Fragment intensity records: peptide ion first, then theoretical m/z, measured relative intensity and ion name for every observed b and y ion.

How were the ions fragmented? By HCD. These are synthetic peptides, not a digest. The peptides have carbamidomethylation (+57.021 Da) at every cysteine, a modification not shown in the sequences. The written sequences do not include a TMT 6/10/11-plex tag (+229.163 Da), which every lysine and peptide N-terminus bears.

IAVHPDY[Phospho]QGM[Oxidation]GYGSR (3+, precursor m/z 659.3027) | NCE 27
[175.119, 3%] [y1]
[262.151, 1%] [y2]
[319.172, 3%] [y3]
[325.713, 11%] [b4²⁺]
[414.291, 3%] [b2]
[431.753, 14%] [b6²⁺]
[482.236, 2%] [y4]
[513.360, 18%] [b3]
[539.257, 4%] [y5]
[553.268, 7%] [b7²⁺]
[617.297, 10%] [b8²⁺]
[645.808, 4%] [b9²⁺]
[650.419, 55%] [b4]
[663.745, 100%] [y11²⁺]
[686.293, 2%] [y6]
[719.325, 2%] [b10²⁺]
[732.274, 2%] [y12²⁺]
[743.314, 6%] [y7]
[747.836, 2%] [b11²⁺]
[829.368, 2%] [b12²⁺]
[857.879, 1%] [b13²⁺]
[871.373, 3%] [y8]
[901.395, 1%] [b14²⁺]
[1114.402, 4%] [y9]
[1229.429, 2%] [y10]
[1326.482, 4%] [y11]

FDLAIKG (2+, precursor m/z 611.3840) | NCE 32
[377.239, 30%] [b1]
[433.297, 38%] [y2]
[492.266, 100%] [b2]
[546.381, 28%] [y3]
[573.868, 49%] [b6²⁺]
[605.350, 29%] [b3]
[617.418, 35%] [y4]
[676.387, 30%] [b4]
[730.502, 54%] [y5]
[789.471, 19%] [b5]
[845.529, 23%] [y6]

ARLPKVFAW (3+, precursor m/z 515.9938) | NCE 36
[205.097, 100%] [y1]
[229.158, 51%] [b2²⁺]
[276.134, 54%] [y2]
[457.308, 10%] [b2]
[512.855, 29%] [b5²⁺]
[562.389, 34%] [b6²⁺]
[570.393, 12%] [b3]
[635.924, 71%] [b7²⁺]
[667.445, 22%] [b4]
[671.442, 34%] [b8²⁺]
[976.582, 41%] [y6]
[1089.666, 10%] [y7]

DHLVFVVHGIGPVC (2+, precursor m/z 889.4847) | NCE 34
[179.048, 40%] [y1]
[278.117, 10%] [y2]
[345.197, 46%] [b1]
[375.170, 23%] [y3]
[432.191, 32%] [y4]
[482.256, 35%] [b2]
[520.311, 10%] [b7²⁺]
[545.275, 4%] [y5]
[588.840, 30%] [b8²⁺]
[595.340, 53%] [b3]
[602.297, 12%] [y6]
[617.351, 100%] [b9²⁺]
[673.893, 12%] [b10²⁺]
[694.409, 68%] [b4]
[702.404, 20%] [b11²⁺]
[739.356, 22%] [y7]
[800.464, 14%] [b13²⁺]
[841.477, 76%] [b5]
[940.545, 75%] [b6]
[1039.614, 63%] [b7]
[1084.561, 3%] [y10]
[1176.673, 9%] [b8]
[1233.694, 6%] [b9]
[1346.778, 3%] [b10]

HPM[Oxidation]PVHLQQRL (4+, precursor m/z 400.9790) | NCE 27
[132.102, 3%] [y1]
[184.118, 11%] [b1²⁺]
[232.645, 3%] [b2²⁺]
[272.664, 3%] [y4²⁺]
[288.203, 2%] [y2]
[306.162, 11%] [b3²⁺]
[315.504, 5%] [b6³⁺]
[329.206, 6%] [y5²⁺]
[330.866, 2%] [y8³⁺]
[353.199, 5%] [b7³⁺]
[354.689, 2%] [b4²⁺]
[367.229, 100%] [b1]
[379.878, 9%] [y9³⁺]
[397.735, 21%] [y6²⁺]
[404.223, 10%] [b5²⁺]
[412.229, 79%] [y10³⁺]
[416.262, 18%] [y3]
[447.269, 4%] [y7²⁺]
[472.752, 17%] [b6²⁺]
[490.605, 7%] [b10³⁺]
[495.796, 58%] [y8²⁺]
[529.294, 2%] [b7²⁺]
[544.320, 38%] [y4]
[569.313, 9%] [y9²⁺]
[611.317, 4%] [b3]
[617.840, 5%] [y10²⁺]
[657.404, 21%] [y5]
[794.463, 6%] [y6]
[807.438, 5%] [b5]
[990.584, 4%] [y8]

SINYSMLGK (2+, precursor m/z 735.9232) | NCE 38
[317.202, 100%] [b1]
[376.276, 33%] [y1]
[430.286, 44%] [b2]
[433.297, 80%] [y2]
[544.329, 65%] [b3]
[546.381, 47%] [y3]
[677.422, 26%] [y4]
[707.393, 35%] [b4]
[764.454, 45%] [y5]
[794.425, 46%] [b5]
[925.465, 29%] [b6]
[927.517, 20%] [y6]
[1038.549, 17%] [b7]
[1041.560, 23%] [y7]
[1095.571, 6%] [b8]
[1154.644, 9%] [y8]

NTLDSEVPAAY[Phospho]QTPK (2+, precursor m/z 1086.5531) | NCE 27
[344.213, 8%] [b1]
[376.276, 7%] [y1]
[445.261, 7%] [b2]
[473.328, 75%] [y2]
[558.345, 12%] [b3]
[574.376, 13%] [y3]
[592.799, 2%] [y8²⁺]
[673.372, 65%] [b4]
[702.435, 6%] [y4]
[760.404, 8%] [b5]
[889.446, 32%] [b6]
[945.464, 7%] [y5]
[988.515, 100%] [b7]
[1016.502, 9%] [y6]
[1156.605, 7%] [b9]
[1184.591, 79%] [y8]
[1227.642, 7%] [b10]
[1283.660, 12%] [y9]
[1412.702, 2%] [y10]
[1470.672, 4%] [b11]
[1499.734, 24%] [y11]
[1598.730, 5%] [b12]
[1614.761, 4%] [y12]
[1699.778, 7%] [b13]

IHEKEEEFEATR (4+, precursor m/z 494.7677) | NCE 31
[175.119, 15%] [y1]
[240.660, 27%] [b2²⁺]
[276.167, 11%] [y2]
[305.182, 24%] [b3²⁺]
[312.161, 8%] [y5²⁺]
[322.876, 29%] [b4³⁺]
[343.254, 25%] [b1]
[347.204, 67%] [y3]
[365.890, 55%] [b5³⁺]
[408.904, 83%] [b6³⁺]
[451.919, 100%] [b7³⁺]
[476.246, 82%] [y4]
[480.313, 40%] [b2]
[483.810, 29%] [b4²⁺]
[500.941, 18%] [b8³⁺]
[543.956, 8%] [b9³⁺]
[545.272, 2%] [y11³⁺]
[548.332, 24%] [b5²⁺]
[601.317, 3%] [b11³⁺]
[609.356, 4%] [b3]
[612.853, 43%] [b6²⁺]
[623.315, 82%] [y5]
[677.374, 84%] [b7²⁺]
[684.354, 21%] [y9²⁺]
[748.875, 17%] [y10²⁺]
[750.909, 14%] [b8²⁺]
[752.357, 35%] [y6]
[815.430, 3%] [b9²⁺]
[881.400, 17%] [y7]
[1010.443, 11%] [y8]

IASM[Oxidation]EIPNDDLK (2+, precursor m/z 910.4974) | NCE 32
[343.254, 37%] [b1]
[376.276, 30%] [y1]
[414.291, 24%] [b2]
[489.360, 64%] [y2]
[501.323, 16%] [b3]
[604.387, 32%] [y3]
[648.359, 4%] [b4]
[719.414, 5%] [y4]
[777.401, 25%] [b5]
[833.457, 5%] [y5]
[890.485, 28%] [b6]
[930.509, 100%] [y6]
[987.538, 1%] [b7]
[1043.593, 13%] [y7]
[1101.581, 2%] [b8]
[1172.636, 6%] [y8]
[1216.608, 4%] [b9]
[1319.671, 1%] [y9]
[1331.635, 7%] [b10]
[1406.703, 2%] [y10]
[1444.719, 2%] [b11]
[1477.741, 4%] [y11]

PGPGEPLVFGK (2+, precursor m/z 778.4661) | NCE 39
[327.223, 6%] [b1]
[376.276, 39%] [y1]
[384.244, 58%] [b2]
[433.297, 61%] [y2]
[538.319, 26%] [b4]
[580.366, 86%] [y3]
[667.361, 100%] [b5]
[679.434, 33%] [y4]
[764.414, 15%] [b6]
[792.518, 7%] [y5]
[877.498, 36%] [b7]
[889.571, 98%] [y6]
[976.567, 22%] [b8]
[1075.635, 5%] [y8]
[1123.635, 8%] [b9]
[1172.688, 13%] [y9]
[1229.709, 5%] [y10]